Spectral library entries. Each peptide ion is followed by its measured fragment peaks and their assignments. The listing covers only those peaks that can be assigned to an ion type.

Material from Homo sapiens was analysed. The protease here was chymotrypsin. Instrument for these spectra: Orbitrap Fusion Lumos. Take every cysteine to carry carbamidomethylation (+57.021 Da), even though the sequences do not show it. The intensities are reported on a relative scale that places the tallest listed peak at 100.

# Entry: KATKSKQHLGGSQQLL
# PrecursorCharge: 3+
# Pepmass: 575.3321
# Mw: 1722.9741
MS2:
(101.071,14) "immonium Q"
(110.071,2) "immonium H"
(132.102,16) "y1"
(200.139,1) "b2"
(245.186,19) "y2"
(301.187,1) "b3"
(355.234,2) "y3-H2O"
(429.282,3) "b4"
(455.269,1) "b8(2+)"
(511.809,2) "b9(2+)"
(540.319,1) "b10(2+)"
(568.831,3) "b11(2+)"
(603.341,3) "b12-H2O(2+)"
(603.838,3) "b12-NH3(2+)"
(612.344,8) "b12(2+)"
(667.370,7) "b13-H2O(2+)"
(667.867,10) "b13-NH3(2+)"
(676.374,41) "b13(2+)"
(731.398,7) "b14-H2O(2+)"
(731.894,17) "b14-NH3(2+)"
(740.404,85) "b14(2+)"
(740.905,100) "b14(2+)+i"
(787.940,2) "b15-H2O(2+)"
(788.435,6) "b15-NH3(2+)"
(788.934,7) "b15-NH3(2+)+i"
(796.946,14) "b15(2+)"
(797.447,20) "y8-H2O"
(909.523,1) "b8"
(1022.607,2) "b9"
P(correct): 99%